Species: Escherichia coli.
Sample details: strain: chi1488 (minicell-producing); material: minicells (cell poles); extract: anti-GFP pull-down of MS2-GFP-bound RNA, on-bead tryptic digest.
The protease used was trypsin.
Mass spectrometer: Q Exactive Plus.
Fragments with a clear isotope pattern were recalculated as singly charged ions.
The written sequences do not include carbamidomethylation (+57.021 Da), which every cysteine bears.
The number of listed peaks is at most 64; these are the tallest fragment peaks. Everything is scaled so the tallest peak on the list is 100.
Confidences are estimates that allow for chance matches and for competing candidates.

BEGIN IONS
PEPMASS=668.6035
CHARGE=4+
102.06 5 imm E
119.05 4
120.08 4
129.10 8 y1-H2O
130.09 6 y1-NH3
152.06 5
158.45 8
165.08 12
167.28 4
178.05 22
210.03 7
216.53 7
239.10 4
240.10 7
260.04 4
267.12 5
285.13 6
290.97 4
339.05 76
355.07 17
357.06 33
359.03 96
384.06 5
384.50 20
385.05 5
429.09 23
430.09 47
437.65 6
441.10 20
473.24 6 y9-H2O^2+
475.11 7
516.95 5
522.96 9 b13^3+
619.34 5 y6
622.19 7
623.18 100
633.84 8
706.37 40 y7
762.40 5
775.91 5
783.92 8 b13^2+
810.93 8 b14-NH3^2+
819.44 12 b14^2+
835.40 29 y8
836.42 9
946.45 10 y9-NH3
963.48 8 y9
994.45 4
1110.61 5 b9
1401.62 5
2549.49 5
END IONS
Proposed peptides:
- QLEKELQQLKEQAAAQESANLSSK (0.90)
Elemental formula: C112H191N33O42 | Monoisotopic mass: 2670.3824 Da | Error: +0.9 ppm | Protein: Alanine--tRNA ligase (alaS, Q8X3W8) | Position in protein: 741-764 | Neutral mass: 2670.385 Da | Order not fixed by the main ion series: Q1-L9, K10-A13, A19-K24